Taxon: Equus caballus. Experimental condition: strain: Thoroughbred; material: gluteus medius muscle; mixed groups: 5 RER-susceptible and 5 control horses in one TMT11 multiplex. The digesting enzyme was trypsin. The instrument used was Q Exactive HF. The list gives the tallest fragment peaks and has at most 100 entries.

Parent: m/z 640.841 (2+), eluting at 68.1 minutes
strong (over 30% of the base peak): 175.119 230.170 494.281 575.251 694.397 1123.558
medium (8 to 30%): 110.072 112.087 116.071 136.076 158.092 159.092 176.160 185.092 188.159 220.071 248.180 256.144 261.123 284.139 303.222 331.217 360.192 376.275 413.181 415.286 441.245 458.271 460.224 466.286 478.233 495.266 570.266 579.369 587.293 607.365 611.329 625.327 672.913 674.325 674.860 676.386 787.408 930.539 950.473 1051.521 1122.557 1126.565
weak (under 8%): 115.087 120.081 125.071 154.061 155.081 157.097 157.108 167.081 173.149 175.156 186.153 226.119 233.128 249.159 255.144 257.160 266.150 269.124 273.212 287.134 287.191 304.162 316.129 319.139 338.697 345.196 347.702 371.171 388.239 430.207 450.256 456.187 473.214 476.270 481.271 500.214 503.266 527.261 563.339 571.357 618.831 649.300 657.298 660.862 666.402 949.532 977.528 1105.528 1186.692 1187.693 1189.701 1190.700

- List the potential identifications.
  (tmt)-TYISPWER - 99%

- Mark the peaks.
  112.087: imm. R-NH3; 136.076: imm. Y; 157.108: y1-H2O; 158.092: y1-NH3; 159.092: imm. W; 175.119: y1; 230.170: whole tag; 287.134: y2-NH3; 303.222: a1; 304.162: y2; 331.217: b1; 371.171: internal SPW; 413.181: internal PWE; 466.286: a2; 473.214: y3-NH3; 476.270: b2-H2O; 494.281: b2; 500.214: internal SPWE; 570.266: y4-NH3; 579.369: a3; 587.293: y4; 607.365: b3; 657.298: y5-NH3; 666.402: a4; 674.325: y5; 676.386: b4-H2O; 694.397: b4; 787.408: y6; 949.532: a6; 950.473: y7; 977.528: b6

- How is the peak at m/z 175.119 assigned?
  Identity of m/z 175.119: y1 - the last residue (R), charge 1+.

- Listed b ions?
  b1, b2, b3, b4 and b6.

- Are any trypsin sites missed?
  No, none.